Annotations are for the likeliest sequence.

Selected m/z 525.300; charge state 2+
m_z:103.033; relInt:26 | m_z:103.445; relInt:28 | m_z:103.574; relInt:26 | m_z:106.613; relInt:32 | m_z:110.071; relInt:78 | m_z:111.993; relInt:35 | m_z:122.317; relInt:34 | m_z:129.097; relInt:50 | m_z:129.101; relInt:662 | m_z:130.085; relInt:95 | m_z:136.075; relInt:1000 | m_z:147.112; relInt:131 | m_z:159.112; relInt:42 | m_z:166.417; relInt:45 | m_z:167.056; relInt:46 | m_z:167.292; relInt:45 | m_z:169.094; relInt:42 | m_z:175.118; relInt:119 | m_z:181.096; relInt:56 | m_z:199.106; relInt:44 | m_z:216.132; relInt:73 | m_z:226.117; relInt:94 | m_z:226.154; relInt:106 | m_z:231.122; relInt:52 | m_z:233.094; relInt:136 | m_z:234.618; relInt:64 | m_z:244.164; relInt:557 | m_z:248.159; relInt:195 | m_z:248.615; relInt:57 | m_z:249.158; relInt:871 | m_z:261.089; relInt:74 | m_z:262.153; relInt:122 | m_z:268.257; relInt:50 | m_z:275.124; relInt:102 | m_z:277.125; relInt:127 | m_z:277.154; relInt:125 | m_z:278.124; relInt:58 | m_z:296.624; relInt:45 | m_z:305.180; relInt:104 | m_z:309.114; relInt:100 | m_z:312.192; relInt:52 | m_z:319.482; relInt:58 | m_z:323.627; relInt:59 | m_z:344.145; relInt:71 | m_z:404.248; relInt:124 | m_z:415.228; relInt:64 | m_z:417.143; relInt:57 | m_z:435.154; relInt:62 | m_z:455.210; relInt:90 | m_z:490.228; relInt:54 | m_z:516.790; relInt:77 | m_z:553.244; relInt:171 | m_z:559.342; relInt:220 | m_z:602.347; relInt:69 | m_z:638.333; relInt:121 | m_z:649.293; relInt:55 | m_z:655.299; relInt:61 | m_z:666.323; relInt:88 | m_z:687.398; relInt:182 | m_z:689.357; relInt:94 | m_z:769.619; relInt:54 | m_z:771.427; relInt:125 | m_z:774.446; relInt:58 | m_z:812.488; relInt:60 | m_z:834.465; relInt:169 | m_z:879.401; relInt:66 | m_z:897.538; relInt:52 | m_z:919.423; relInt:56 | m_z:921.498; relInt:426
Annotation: 129.101 (y1-18); 130.085 (y1-17); 147.112 (y1); 199.106 (b2-17); 216.132 (b2); 248.159 (y2); 516.790 (precursor-17^2); 559.342 (y5); 687.398 (y7); 689.357 (b7); 834.465 (y8); 921.498 (y9)
Proposed sequence: KSFGAPTITK
Reliability: 99%
Formula: C48H80N12O14 | Explained intensity: 27% | Bonds covered: 7 of 9 | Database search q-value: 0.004 | Cleavage: one end was not made by the enzyme | Order taken from the database: G4-A5, P6-T7

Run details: Peptides were produced with trypsin as the protease. Which instrument and fragmentation? Orbitrap Fusion Lumos and HCD.